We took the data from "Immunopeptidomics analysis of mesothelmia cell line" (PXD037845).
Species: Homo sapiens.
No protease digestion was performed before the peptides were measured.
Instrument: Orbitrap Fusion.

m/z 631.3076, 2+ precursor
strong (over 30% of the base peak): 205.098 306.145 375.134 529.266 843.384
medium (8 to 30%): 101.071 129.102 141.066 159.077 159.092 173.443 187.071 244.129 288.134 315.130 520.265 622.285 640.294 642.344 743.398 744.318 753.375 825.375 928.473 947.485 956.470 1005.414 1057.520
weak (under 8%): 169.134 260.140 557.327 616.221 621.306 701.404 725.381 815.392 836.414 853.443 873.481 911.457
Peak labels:
- 205.098: y1
- 306.145: y2
- 843.384: b8
- 529.266: b10^2+
- 956.470: b9
- 187.071: b2
- 159.077: a2
- 101.071: imm Q
- 159.092: imm W
- 825.375: b8-H2O
- 744.318: b7
- 947.485: y8
- 1057.520: b10
- 244.129: int DK
- 315.130: b3
- 288.134: y2-H2O
- 928.473: a9
- 815.392: a8
- 616.221: b6
ID: GEQGEDKVLTW, confident
Precursor mass error: +1.6 ppm | Bonds covered: 7 of 10 | From protein: Ubiquitin-conjugating enzyme E2 variant 3 (UEVLD, Q8IX04) | Species: Homo sapiens | Precursor neutral mass: 1260.601 Da | Stretches of unproven order: G1-E2, G4-D6